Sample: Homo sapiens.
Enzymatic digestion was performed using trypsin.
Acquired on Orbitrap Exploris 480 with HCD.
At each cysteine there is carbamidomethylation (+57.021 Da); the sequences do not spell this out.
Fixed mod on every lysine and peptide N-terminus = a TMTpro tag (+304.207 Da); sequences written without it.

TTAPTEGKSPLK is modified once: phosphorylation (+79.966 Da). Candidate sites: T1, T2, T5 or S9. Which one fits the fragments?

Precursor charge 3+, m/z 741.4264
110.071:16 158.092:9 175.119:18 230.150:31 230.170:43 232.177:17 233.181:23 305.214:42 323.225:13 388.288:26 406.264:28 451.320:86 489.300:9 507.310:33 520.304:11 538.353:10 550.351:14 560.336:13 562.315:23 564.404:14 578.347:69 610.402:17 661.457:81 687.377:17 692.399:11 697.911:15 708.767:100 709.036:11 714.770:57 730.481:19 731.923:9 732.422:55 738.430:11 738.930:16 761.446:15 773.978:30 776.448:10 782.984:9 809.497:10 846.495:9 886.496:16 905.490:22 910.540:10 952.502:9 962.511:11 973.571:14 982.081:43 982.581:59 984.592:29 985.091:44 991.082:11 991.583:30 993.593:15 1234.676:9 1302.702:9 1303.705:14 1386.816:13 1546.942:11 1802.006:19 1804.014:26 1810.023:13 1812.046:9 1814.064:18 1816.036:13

Ion evidence (b8++ at 697.911, b6 at 905.490 and b7 at 962.511) fits S9, not T5. A modification at S9 accounts for b2 at 507.310, b3 at 578.347 and b6 at 905.490, whereas one at T2 does not. Fits S9, not T1: b1 at 406.264, b2 at 507.310 and b3 at 578.347. Result: site S9, TTAPTEGKS[+79.9663]PLK.

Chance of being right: 99%
Explained peaks: cleaved tag at 305.214, b1 at 406.264, y1 at 451.320, b2-H2O at 489.300, b2 at 507.310, a3 at 550.351, b3-H2O at 560.336, y2 at 564.404, b3 at 578.347, y6-H3PO4++ at 610.402, y3 at 661.457, b8++ at 697.911, prec-H3PO4+++ at 708.767, y4-H3PO4 at 730.481, b9-H3PO4++ at 732.422, y9-H3PO4++ at 773.978, b5 at 776.448, y10-H3PO4++ at 809.497, b6 at 905.490, b7 at 962.511, y9-H3PO4 at 1546.942